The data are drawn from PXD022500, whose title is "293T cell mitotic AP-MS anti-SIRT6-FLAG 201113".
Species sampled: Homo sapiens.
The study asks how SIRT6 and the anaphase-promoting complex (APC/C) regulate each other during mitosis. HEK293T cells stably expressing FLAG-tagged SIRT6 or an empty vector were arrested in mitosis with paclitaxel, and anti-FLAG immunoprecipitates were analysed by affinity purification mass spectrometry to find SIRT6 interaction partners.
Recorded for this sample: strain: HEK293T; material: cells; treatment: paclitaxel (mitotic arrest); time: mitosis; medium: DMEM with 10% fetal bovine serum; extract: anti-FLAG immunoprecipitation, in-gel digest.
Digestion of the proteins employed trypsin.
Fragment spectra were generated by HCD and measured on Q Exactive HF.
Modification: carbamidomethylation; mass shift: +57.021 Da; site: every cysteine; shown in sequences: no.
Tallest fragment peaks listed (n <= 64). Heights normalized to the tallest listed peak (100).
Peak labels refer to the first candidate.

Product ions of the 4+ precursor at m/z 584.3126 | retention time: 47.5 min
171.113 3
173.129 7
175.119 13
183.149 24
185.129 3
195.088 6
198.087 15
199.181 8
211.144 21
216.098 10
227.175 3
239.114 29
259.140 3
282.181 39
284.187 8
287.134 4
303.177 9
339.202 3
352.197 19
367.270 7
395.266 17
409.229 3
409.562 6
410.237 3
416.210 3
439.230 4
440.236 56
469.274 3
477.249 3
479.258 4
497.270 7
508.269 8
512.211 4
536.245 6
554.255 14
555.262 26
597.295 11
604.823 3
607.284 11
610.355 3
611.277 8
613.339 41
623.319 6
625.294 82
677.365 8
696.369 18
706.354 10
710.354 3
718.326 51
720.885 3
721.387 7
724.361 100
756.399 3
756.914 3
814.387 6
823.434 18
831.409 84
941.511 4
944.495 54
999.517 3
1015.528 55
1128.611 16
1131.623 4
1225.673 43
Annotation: 724.361 -> b7+, 831.409 -> y6+, 625.294 -> b6+, 440.236 -> y3+, 1015.528 -> y8+, 944.495 -> y7+, 718.326 -> y5+, 1225.673 -> y10+, 613.339 -> y10++, 282.181 -> internal APL, 239.114 -> b2+, 555.262 -> y4+, 183.149 -> internal PL-CO, 211.144 -> internal PL, 352.197 -> b3+, 696.369 -> a7+, 823.434 -> b8+, 395.266 -> internal PLAI, 1128.611 -> y9+, 198.087 -> internal ASG-H2O, 554.255 -> b5+, 175.119 -> y1+, 597.295 -> a6+, 607.284 -> b6-H2O+, 706.354 -> b7-H2O+, 216.098 -> internal ASG, 303.177 -> y2+, 199.181 -> internal IL-CO, 677.365 -> y12++, 508.269 -> y8++, 814.387 -> y6-NH3+, 536.245 -> b5-H2O+, 287.134 -> internal ASGA, 439.230 -> b4+, 171.113 -> internal AV, 185.129 -> internal LA, 227.175 -> internal IL, 409.229 -> y10+++, 339.202 -> internal GAPL, 416.210 -> y6++, 720.885 -> y13++, 604.823 -> y10-NH3++, 756.399 -> y14++
Peptide call: THISDAVVASGAPLAILYDHQR
Assignment confidence: secure
Modified residues: none
Chemical formula: C103H164N30O32
Calculated monoisotopic mass: 2333.2128 Da
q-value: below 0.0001